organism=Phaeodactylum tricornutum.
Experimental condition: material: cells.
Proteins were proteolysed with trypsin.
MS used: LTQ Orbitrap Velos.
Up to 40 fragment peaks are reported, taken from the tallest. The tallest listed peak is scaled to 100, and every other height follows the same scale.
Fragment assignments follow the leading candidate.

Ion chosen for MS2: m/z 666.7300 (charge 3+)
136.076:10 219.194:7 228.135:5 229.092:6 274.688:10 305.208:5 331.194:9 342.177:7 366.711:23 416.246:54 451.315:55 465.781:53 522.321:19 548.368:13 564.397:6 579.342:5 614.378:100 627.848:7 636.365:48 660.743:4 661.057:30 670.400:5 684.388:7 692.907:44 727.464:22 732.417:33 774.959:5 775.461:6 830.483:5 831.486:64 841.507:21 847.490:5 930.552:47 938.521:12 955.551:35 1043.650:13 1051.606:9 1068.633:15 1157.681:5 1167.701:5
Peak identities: y2 at 614.378, b6 at 831.486, y1 at 451.315, b7 at 930.552, y5 at 955.551, b5 at 732.417, p-NH3+++ at 661.057, y3 at 727.464, y4 at 841.507, y6 at 1068.633, y5-NH3 at 938.521, imm Y at 136.076, y6-NH3 at 1051.606, internal-LNN at 342.177, internal-NN at 229.092, y7 at 1167.701, internal-LN at 228.135, b9 at 1157.681
Sequence: [iTRAQ8plex]-DAVAAVVLNNLYK[iTRAQ8plex] (prob. 0.99)
Modifications: an iTRAQ 8-plex tag on the N-terminus and an iTRAQ 8-plex tag on K13 | Monoisotopic mass: 1997.1771 Da | Mass error: -4.5 ppm | Share of listed intensity explained: 57% | Organism: Phaeodactylum tricornutum | Order not fixed by the main ion series: D1-A5